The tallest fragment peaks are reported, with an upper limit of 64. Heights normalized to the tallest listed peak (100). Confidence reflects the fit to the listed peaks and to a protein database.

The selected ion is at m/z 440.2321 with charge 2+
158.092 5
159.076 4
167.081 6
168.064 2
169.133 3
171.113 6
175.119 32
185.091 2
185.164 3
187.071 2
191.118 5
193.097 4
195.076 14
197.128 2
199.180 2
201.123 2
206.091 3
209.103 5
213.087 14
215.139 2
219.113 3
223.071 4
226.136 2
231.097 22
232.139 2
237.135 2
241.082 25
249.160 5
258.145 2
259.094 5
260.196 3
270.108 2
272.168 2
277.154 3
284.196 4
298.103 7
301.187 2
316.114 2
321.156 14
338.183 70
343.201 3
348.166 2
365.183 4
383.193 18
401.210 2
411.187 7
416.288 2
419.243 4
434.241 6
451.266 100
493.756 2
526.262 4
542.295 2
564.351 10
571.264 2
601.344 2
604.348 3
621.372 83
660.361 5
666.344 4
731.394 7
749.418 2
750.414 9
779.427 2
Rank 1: EEGLIYR
Conf.: confident, 99%
Mods: none | Molecular formula: C39H62N10O13 | Calculated monoisotopic mass: 878.4498 Da | Precursor error: -0.2 ppm | Bonds covered: 6 of 6 | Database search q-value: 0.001 | Protein's organism: Aquifex aeolicus | Peptide ends: one end was not made by the enzyme | Stretches of unproven order: none
Annotation: y1 at 175.119 | y2 at 338.183 | y3 at 451.266 | y4 at 564.351 | y5 at 621.372 | y6 at 750.414 | b2 at 259.094 | b3 at 316.114 | y1-NH3 at 158.092 | y2-NH3 at 321.156 | y3-NH3 at 434.241 | y5-NH3 at 604.348 | b2-H2O at 241.082 | b3-H2O at 298.103 | b4-H2O at 411.187 | a2 at 231.097 | int EG-CO at 159.076 | int GL at 171.113 | int EG at 187.071 | int IY-CO at 249.160 | int IY at 277.154 | int GLI at 284.196

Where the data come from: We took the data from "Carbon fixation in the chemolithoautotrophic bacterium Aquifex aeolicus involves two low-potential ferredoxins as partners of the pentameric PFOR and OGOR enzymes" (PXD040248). In terms of species, the sample is from Aquifex aeolicus. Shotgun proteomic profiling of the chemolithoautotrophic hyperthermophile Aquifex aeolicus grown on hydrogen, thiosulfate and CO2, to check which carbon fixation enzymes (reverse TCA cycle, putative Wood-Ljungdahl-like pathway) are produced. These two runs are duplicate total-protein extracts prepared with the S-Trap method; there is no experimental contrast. Conditions of this sample: strain: VF5; material: cells; medium: SME mineral medium with thiosulfate under H2/CO2; time: late exponential phase; extract: total protein extract (5% SDS), S-Trap digestion. Protein digestion was performed with trypsin. Peptides were fragmented with HCD and the spectra were recorded on Q Exactive.